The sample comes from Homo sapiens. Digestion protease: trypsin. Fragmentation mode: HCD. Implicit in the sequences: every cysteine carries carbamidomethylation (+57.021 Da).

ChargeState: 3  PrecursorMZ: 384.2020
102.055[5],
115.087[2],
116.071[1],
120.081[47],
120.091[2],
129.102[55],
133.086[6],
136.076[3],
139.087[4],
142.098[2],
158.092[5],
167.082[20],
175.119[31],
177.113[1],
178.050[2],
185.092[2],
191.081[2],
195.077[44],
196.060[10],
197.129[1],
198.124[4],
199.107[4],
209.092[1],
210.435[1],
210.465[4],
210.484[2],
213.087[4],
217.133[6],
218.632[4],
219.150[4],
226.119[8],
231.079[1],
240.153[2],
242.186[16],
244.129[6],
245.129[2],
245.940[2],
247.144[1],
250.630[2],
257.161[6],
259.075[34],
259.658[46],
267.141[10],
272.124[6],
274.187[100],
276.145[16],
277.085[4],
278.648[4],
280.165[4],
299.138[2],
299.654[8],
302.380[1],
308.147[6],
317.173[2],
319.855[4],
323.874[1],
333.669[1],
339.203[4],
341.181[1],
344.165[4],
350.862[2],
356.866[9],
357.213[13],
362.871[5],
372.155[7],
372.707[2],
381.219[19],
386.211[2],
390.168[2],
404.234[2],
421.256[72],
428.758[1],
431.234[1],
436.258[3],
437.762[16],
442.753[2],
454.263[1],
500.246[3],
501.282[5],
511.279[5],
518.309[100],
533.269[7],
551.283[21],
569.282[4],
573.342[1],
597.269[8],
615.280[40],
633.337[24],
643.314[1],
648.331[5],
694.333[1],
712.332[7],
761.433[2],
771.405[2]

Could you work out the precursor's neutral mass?
The m/z less the proton mass (1.00728), all multiplied by 3, is 1149.584 Da.

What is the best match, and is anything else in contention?
EM(ox)LKDPFVR
Conf.: 99%

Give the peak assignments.
518.309 [y4+], 274.187 [y2+], 421.256 [y3+], 120.081 [immonium F], 259.658 [y4++], 615.280 [b5-H2O+], 259.075 [b2-H2O+], 175.119 [y1+], 633.337 [y5+], 381.219 [y6++], 437.762 [y7++], 242.186 [int. LK], 357.213 [int. LKD], 372.155 [b3-H2O+], 712.332 [b6-H2O+], 257.161 [y2-NH3+], 244.129 [int. KD], 308.147 [b5-H2O++], 217.133 [int. PF-CO], 501.282 [y4-NH3+], 511.279 [y8++], 102.055 [a1+], 362.871 [precursor-CH4SO+++], 158.092 [y1-NH3+], 213.087 [b2-CH4SO+], 219.150 [int. FV-CO], 277.085 [b2+], 761.433 [y6+], 245.129 [int. PF], 404.234 [y3-NH3+], 317.173 [y5++], 390.168 [b3+], 250.630 [b4-H2O++], 372.707 [y6-NH3++], 428.758 [y7-H2O++], 454.263 [b4-CH4SO+], 341.181 [int. KDP], 247.144 [int. FV]

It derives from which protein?
Serine/threonine-protein kinase MRCK gamma (CDC42BPG, Q6DT37), residues 1425 to 1433.

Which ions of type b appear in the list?
b2 and b3.

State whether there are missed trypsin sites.
The number of missed sites is 1: after K4.